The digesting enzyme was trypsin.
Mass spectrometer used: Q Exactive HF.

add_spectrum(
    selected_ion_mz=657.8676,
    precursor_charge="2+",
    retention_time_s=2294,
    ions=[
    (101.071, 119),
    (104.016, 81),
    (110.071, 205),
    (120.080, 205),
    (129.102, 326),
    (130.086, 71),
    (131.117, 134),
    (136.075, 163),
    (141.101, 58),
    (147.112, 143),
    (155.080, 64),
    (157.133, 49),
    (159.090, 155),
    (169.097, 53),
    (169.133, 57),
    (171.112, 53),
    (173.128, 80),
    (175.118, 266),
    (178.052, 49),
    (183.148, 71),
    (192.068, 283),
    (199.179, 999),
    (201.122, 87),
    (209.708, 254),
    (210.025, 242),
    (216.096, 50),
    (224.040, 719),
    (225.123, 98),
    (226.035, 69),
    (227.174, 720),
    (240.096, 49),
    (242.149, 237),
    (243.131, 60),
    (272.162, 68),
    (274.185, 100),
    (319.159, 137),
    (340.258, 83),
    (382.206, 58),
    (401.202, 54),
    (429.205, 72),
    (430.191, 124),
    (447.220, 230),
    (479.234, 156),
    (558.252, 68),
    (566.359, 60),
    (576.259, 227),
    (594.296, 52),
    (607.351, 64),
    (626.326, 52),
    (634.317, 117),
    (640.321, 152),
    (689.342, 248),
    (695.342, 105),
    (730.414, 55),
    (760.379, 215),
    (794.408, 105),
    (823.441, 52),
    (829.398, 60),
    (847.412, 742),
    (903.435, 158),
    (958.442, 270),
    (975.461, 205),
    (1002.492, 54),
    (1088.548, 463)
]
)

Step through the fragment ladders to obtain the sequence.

The precursor at m/z 657.8676 with charge 2+ has a neutral mass of 1313.721 Da.

Take water plus a proton (19.018) as the start and read the y series from the C-terminus:
y1 147.112: +128.094 = K
y3 319.159: +172.047 = perhaps D + G (order unknown)
y4 447.220: +128.061 = Q
y5 576.259: +129.039 = E
y6 689.342: +113.083 = L/I
y7 760.379: +71.037 = A
y8 847.412: +87.033 = S
y9 975.461: +128.049 = Q
y10 1088.548: +113.087 = L/I
Last y ion to whole peptide (MH+): 226.18 = tentatively L/I + L/I

b ions read from the N-terminal end; the starting point is a proton (1.007):
b2 227.174: +226.167 = tentatively L/I + L/I
b3 340.258: +113.084 = L/I

Together the steps give [226.167 Da]LQSALEQ[172.047 Da]K, with each open stretch written as its mass. Leu and Ile weigh the same, so both are written L.

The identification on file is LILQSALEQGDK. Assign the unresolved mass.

LI accounts for the 226.167 gap (calc. 226.168).
GD accounts for the 172.047 gap (calc. 172.048).
Calculated mass 1313.719 Da; observed 1313.721 Da.

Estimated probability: 99%
Fragment ions: {"y1+": 147.11, "y3+": 319.16, "y4+": 447.22, "y5+": 576.26, "y6+": 689.34, "y7+": 760.38, "y8+": 847.41, "y9+": 975.46, "y10+": 1088.55, "b2+": 227.17, "b3+": 340.26, "y1-H2O+": 129.10, "y1-NH3+": 130.09, "y4-H2O+": 429.21, "y4-NH3+": 430.19, "y5-H2O+": 558.25, "y8-H2O+": 829.40, "y9-NH3+": 958.44, "y9-H2O++": 479.23, "a2+": 199.18, "internal QS": 216.10, "internal LE-H2O": 225.12, "internal LQ": 242.15, "internal LE": 243.13, "internal SALE": 401.20, "imm. Q": 101.07}